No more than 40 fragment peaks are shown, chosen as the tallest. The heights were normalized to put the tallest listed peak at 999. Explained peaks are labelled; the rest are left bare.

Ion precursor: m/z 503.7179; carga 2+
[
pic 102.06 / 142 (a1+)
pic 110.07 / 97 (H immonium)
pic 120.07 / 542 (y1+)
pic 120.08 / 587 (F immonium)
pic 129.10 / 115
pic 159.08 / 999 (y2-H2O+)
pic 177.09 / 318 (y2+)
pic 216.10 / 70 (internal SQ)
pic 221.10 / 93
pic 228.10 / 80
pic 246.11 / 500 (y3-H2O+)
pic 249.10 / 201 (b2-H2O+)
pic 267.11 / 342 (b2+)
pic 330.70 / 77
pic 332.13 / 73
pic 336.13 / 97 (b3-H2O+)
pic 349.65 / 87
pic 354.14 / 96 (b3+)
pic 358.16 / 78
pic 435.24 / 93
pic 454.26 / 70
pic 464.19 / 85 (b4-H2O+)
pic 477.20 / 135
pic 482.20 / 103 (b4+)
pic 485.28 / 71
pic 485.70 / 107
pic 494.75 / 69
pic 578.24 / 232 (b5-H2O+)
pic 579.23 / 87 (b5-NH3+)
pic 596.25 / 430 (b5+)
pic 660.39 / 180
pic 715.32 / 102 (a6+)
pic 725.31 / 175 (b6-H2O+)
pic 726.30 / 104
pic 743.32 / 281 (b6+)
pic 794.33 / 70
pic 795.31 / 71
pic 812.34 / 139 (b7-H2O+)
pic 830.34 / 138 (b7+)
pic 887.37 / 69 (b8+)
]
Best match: EHSQNFSGT (prob. 0.99)
PTMs: none | Formula: C41H59N13O17 | Calculated mass: 1005.4152 Da | Error: +6.0 ppm | Matched intensity: 79% | Bonds covered: 7 of 8 | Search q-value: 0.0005 | Protein: sulfate adenylyltransferase (SAMN02745219_03055, A0A1M6L4S9) | Observed mass: 1005.421 Da

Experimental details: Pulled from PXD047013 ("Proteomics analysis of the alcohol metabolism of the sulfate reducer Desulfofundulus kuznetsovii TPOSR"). The biological source of the sample is Desulfofundulus sp. TPOSR. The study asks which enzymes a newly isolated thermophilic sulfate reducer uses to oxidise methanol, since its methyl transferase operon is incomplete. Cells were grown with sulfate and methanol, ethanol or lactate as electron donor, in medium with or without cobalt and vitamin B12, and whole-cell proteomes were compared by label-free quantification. Sample conditions: strain: TPOSR (DSM 110707); genome: GCF_011393055.1; material: cells; treatment: methanol (20 mM) as electron donor; time: mid-exponential phase. Digestion: trypsin. Run on Orbitrap Exploris 480, fragmented with HCD.